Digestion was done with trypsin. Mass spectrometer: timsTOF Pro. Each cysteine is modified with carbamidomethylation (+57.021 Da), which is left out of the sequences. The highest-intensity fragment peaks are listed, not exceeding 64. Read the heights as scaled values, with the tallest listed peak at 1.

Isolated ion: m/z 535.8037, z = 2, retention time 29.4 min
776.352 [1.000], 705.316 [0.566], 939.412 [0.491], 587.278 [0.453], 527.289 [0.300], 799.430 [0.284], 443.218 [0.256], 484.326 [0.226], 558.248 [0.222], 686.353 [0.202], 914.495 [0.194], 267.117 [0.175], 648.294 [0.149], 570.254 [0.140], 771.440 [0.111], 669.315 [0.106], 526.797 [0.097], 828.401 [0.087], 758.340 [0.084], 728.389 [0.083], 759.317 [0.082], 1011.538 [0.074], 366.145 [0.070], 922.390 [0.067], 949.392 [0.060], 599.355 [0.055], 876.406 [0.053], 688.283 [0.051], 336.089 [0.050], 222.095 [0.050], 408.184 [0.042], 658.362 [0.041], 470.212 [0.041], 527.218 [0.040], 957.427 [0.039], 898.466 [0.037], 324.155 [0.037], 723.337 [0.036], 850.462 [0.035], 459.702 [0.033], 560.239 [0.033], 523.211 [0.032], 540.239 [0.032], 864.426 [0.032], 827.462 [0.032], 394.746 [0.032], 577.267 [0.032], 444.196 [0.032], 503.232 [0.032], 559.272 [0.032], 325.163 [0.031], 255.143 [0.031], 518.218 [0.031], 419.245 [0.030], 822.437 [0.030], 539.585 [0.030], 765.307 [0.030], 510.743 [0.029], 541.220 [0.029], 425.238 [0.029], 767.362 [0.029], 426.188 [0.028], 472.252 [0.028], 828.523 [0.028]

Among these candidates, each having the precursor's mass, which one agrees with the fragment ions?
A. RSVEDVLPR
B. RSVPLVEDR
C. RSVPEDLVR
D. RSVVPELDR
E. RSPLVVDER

The peptide is RSVEDVLPR (A). Tally of matched b and y ions: 9 for A, 3 for B, 3 for C, 3 for D and 2 for E.

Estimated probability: 0.99
Peak assignments: 255.143 -> y2-17 | 425.238 -> int DVLP | 472.252 -> b4 | 484.326 -> y4 | 526.797 -> parent-18^2 | 527.289 -> parent-17^2 | 570.254 -> b5-17 | 587.278 -> b5 | 599.355 -> y5 | 669.315 -> b6-17 | 686.353 -> b6 | 728.389 -> y6 | 771.440 -> a7 | 799.430 -> b7 | 827.462 -> y7 | 914.495 -> y8